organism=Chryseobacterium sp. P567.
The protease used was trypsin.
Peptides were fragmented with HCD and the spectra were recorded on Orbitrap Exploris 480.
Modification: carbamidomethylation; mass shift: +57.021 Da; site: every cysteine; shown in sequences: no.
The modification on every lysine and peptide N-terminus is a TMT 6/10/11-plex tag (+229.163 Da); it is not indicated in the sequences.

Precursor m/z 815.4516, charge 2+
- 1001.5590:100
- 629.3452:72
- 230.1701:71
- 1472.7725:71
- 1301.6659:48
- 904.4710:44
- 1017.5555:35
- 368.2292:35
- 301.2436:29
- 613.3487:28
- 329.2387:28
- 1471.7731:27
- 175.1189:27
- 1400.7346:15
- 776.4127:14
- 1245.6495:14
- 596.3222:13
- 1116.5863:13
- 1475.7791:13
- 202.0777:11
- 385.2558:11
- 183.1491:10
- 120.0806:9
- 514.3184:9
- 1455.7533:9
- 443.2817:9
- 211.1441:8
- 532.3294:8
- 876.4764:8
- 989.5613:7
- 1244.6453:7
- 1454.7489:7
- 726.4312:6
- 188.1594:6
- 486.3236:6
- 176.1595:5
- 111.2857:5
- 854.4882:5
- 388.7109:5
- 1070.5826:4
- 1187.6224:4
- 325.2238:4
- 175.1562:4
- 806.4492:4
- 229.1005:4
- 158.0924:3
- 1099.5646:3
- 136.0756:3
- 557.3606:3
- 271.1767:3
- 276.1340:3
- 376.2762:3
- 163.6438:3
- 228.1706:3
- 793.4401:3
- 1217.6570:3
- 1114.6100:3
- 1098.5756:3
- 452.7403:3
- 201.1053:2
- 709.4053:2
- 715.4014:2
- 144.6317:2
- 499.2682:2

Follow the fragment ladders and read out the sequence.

Precursor (2+) at m/z 815.4516: neutral mass 1628.889 Da.

y-ion series, C-terminus onward, starting at 19.018 (water plus a proton):
y1 175.1189: +156.1011 = R
y3 385.2558: +210.1369 = a mass that would fit L/I + P
y5 613.3487: +228.0929 = a mass that would fit D + L/I, or E + V, or M + P, or N + N
y6 726.4312: +113.0825 = L/I
y7 854.4882: +128.0570 = Q
y8 1001.5590: +147.0708 = F
y9 1116.5863: +115.0273 = a mass that would fit D
y10 1187.6224: +71.0361 = A
y11 1244.6453: +57.0229 = G
y12 1301.6659: +57.0206 = G
What is left from the last y ion to MH+: 328.23 = V with the terminal +229.16

From the N-terminus, the b series, with one proton (1.007) as its origin:
b1 329.2387: +328.2314 = V with the terminal +229.16
b? 443.2817: +114.0430 = a mass that would fit N, or G + G
b? 514.3184: +71.0367 = A
b? 629.3452: +115.0268 = a mass that would fit D
b? 776.4127: +147.0675 = F
b? 904.4710: +128.0583 = Q
b? 1017.5555: +113.0845 = L/I
b? 1114.6100: +97.0545 = P
b? 1245.6495: +131.0395 = M
From the final b ion to the whole peptide (MH+ minus water): 366.24 = residues left unassigned

That gives VGGA[gap 115.0268]FQLPM[gap 210.1369]R; these steps do not settle the rest. I and L are not distinguished.

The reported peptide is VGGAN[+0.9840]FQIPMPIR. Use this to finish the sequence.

N[+0.9840] accounts for the 115.0268 gap (calc. 115.027).
PI accounts for the 210.1369 gap (calc. 210.137).
The peptide's calculated mass is 1628.891 Da.

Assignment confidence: 0.99
Ion assignments:
Imm-F 120.0806
y1-NH3 158.0924
y1 175.1189
int IP-CO 183.1491
int PM-CO 201.1053
int IP 211.1441
int PM 229.1005
tag ion 230.1701
y2-NH3 271.1767
int FQ 276.1340
a1 301.2436
b1 329.2387
y3-NH3 368.2292
y3 385.2558
b3 443.2817
a4 486.3236
y4-NH3 499.2682
b4 514.3184
y5-NH3 596.3222
y5 613.3487
b5 629.3452
y6-NH3 709.4053
y6 726.4312
b6 776.4127
precursor-H2O++ 806.4492
y7 854.4882
a7 876.4764
b7 904.4710
a8 989.5613
y8 1001.5590
b8 1017.5555
y9-NH3 1099.5646
b9 1114.6100
y9 1116.5863
y10 1187.6224
a10 1217.6570
y11 1244.6453
b10 1245.6495
y12 1301.6659